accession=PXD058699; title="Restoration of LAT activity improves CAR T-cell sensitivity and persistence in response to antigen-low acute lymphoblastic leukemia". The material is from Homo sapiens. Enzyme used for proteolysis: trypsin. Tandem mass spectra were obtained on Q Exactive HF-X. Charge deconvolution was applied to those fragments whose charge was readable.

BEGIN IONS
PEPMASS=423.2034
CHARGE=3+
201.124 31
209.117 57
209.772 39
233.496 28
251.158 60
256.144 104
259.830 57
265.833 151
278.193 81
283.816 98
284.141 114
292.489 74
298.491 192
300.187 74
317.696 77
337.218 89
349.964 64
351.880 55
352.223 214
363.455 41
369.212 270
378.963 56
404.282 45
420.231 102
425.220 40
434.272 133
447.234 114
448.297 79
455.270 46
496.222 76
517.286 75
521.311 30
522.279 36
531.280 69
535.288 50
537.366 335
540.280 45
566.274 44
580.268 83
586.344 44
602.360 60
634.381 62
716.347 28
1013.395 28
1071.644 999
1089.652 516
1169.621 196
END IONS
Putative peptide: R(+6)HS(ph)PS(ph)PR(+6)PR(+6) (0.99)
PTMs: a heavy SILAC label on R1, phosphorylation on S3, phosphorylation on S5, a heavy SILAC label on R7 and a heavy SILAC label on R9
Precursor mass error: +0.1 ppm
Share of listed intensity explained: 18%
Cleavages seen: 3 of 8
Protein: Serine/arginine repetitive matrix protein 1 (SRRM1, Q8IYB3)
Location: 681-689
Species: Homo sapiens
Observed mass: 1266.588 Da
Residues whose order the peaks leave open: R1-H2, S3-S5, P6-R7, P8-R9
Peak labels: 278.193 -> y_2; 300.187 -> b_2; 352.223 -> y_6-H3PO4(2+); 369.212 -> b_3-H3PO4; 537.366 -> y_4